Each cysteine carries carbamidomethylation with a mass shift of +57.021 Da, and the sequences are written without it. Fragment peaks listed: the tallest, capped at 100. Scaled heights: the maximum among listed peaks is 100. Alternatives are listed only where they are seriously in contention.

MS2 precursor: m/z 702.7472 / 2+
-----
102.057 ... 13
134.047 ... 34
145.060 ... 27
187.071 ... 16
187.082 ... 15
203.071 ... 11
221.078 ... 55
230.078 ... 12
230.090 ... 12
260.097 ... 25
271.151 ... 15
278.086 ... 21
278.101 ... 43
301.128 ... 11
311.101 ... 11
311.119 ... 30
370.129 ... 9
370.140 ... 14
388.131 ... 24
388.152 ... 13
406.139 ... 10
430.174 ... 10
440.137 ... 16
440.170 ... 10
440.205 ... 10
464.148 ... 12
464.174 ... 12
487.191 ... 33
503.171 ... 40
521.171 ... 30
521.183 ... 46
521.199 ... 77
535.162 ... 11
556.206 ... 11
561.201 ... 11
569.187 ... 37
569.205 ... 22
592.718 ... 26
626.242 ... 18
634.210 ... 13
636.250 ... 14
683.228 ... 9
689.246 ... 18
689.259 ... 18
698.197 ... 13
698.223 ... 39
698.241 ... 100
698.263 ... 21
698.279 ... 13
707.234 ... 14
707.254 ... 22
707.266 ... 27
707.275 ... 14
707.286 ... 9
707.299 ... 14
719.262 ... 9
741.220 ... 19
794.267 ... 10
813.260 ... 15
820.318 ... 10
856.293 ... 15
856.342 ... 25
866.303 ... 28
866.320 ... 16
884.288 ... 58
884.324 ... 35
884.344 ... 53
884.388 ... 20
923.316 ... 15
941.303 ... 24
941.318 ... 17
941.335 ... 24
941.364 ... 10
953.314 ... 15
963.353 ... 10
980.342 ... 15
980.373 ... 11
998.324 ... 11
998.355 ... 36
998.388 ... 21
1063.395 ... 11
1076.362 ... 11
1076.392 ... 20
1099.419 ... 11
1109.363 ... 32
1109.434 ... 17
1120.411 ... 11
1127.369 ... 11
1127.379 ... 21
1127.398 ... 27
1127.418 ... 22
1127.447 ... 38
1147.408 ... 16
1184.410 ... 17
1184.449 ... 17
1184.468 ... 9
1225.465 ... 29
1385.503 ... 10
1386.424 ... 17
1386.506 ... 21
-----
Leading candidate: YM[Oxidation]EEEWGGEGSD, 0.99
Modifications: oxidation on M2; Explained intensity: 32%; Bond coverage: 9 of 11; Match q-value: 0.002; From protein: 2S albumin storage protein (Mat5-D, Q39787); Residues: 52-63; Observed mass: 1403.480 Da; Order taken from the database: Y1-M2
Identified fragments: {"y1": 134.047, "y2": 221.078, "y3": 278.101, "int(WGG)": 301.128, "b2": 311.101, "int(EWGG)": 430.174, "y6-H2O": 503.171, "y6": 521.183, "b4": 569.187, "y7-H2O": 689.259, "b5": 698.241, "y7": 707.266, "b6-CH4SO": 820.318, "b6-H2O": 866.303, "b6": 884.324, "b7-H2O": 923.316, "b7": 941.335, "b8-H2O": 980.342, "b8": 998.355, "b9-CH4SO": 1063.395, "y10-H2O": 1076.392, "b9": 1127.398, "b10": 1184.410}

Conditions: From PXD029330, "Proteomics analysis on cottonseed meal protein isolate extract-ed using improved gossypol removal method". Source organism: Gossypium hirsutum. Experimental condition: material: cottonseed meal protein isolate; treatment: gossypol removal (phosphoric acid in ethanol). The digest was prepared with trypsin. The instrument used was TripleTOF 6600.